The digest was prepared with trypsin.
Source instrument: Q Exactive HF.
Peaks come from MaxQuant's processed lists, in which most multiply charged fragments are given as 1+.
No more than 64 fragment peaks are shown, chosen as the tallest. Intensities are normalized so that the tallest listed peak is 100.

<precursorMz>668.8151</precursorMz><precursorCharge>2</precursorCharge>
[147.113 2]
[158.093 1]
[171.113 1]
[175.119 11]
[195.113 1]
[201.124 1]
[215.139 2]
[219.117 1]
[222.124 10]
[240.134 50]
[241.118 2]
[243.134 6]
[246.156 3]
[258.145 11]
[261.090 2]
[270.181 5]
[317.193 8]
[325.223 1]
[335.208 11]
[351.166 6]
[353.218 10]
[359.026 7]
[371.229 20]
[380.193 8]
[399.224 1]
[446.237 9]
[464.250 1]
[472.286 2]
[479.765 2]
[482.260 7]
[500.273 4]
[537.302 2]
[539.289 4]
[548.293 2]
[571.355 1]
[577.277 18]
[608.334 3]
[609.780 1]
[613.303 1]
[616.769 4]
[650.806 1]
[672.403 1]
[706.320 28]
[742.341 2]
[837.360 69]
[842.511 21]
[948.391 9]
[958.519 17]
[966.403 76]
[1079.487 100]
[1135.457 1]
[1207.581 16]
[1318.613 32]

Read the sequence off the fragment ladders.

The uncharged mass of the precursor at m/z 668.8151 (2+) is 1335.616 Da.

y fragments, read from the C-terminus, starting with one water and one proton (19.018):
y1 175.119: +156.101 = R
y2 246.156: +71.037 = A
y3 317.193: +71.037 = A
y4 446.237: +129.044 = E
y5 577.277: +131.040 = M
y6 706.320: +129.043 = E
y7 837.360: +131.040 = M
y8 966.403: +129.043 = E
y9 1079.487: +113.084 = L/I
y10 1207.581: +128.094 = K
MH+ minus the last y ion: 129.04 = E

Reading from the N-terminal end, the b series starts at a proton (1.007):
b2 258.145: +257.138 = a gap consistent with E + K, or R + T
b3 371.229: +113.084 = L/I
b4 500.273: +129.044 = E

Peptide match EKLEMEMEAAR; calc. mass 1335.616 Da. Caveat: nothing in these steps tells L from I.

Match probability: 99%
Identified fragments:
y9 1079.487
y8 966.403
y7 837.360
b2-18 240.134
y6 706.320
b3 371.229
y5 577.277
y10 1207.581
b2 258.145
y1 175.119
b3-18 353.218
y8-18 948.391
y4 446.237
y3 317.193
b4-18 482.260
int(LE) 243.134
b4 500.273
y2 246.156
int(LE-28) 215.139
b2-17 241.118
int(EM) 261.090
b6-18 742.341
b5-18 613.303
y1-17 158.093